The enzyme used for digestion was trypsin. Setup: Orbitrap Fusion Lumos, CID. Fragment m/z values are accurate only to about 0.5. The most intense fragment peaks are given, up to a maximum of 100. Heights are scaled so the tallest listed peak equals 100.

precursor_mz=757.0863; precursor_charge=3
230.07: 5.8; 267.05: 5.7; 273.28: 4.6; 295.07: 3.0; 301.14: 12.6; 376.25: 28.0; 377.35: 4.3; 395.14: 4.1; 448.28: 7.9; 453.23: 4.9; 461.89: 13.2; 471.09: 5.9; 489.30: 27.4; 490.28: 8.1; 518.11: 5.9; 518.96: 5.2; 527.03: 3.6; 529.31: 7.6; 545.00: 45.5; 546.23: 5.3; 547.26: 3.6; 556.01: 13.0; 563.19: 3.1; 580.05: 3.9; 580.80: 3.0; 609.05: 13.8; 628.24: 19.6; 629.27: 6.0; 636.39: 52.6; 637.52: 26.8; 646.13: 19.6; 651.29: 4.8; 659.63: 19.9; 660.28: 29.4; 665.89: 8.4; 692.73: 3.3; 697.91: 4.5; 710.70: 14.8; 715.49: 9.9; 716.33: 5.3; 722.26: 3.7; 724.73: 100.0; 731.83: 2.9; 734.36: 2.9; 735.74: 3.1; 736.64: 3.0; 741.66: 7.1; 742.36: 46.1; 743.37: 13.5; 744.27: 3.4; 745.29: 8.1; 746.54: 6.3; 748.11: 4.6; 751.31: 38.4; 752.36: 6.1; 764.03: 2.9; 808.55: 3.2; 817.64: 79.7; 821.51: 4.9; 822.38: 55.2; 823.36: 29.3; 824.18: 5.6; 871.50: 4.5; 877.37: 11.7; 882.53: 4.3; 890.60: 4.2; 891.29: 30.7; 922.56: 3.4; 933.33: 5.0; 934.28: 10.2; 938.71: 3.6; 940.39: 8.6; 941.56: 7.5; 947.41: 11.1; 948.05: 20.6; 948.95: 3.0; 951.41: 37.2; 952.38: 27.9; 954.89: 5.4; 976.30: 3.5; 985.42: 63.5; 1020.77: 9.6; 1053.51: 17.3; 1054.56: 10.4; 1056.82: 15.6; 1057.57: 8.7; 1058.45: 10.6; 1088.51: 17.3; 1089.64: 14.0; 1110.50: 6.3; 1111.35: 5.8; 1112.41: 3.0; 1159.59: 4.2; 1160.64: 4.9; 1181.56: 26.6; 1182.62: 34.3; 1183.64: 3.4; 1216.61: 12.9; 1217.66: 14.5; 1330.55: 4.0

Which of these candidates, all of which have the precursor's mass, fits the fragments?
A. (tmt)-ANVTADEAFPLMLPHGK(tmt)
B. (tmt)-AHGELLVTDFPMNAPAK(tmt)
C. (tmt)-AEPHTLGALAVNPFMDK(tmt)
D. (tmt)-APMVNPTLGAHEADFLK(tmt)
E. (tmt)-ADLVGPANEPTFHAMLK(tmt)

D - (tmt)-APMVNPTLGAHEADFLK(tmt). How many b and y ions does each candidate match? 4 for A, 6 for B, 9 for C, 29 for D and 10 for E.

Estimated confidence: very high
Matched peaks: 376.25 = y1; 489.30 = y2; 636.39 = y3; 822.38 = y5; 951.41 = y6; 1088.51 = y7; 545.00 = y7++; 1159.59 = y8; 1216.61 = y9; 609.05 = y9++; 985.42 = y16++; 301.14 = b1; 529.31 = b3; 628.24 = b4; 742.36 = b5; 940.39 = b7; 1053.51 = b8; 1110.50 = b9; 556.01 = b9++; 1181.56 = b10; 660.28 = b11++; 724.73 = b12++; 817.64 = b14++; 891.29 = b15++; 947.41 = b16++; 734.36 = y4-NH3; 715.49 = b12-H2O++; 377.35 = y1 13C; 490.28 = y2 13C; 629.27 = b4 13C; 637.52 = y3 13C; 743.37 = b5 13C; 823.36 = y5 13C; 952.38 = y6 13C; 1054.56 = b8 13C; 1089.64 = y7 13C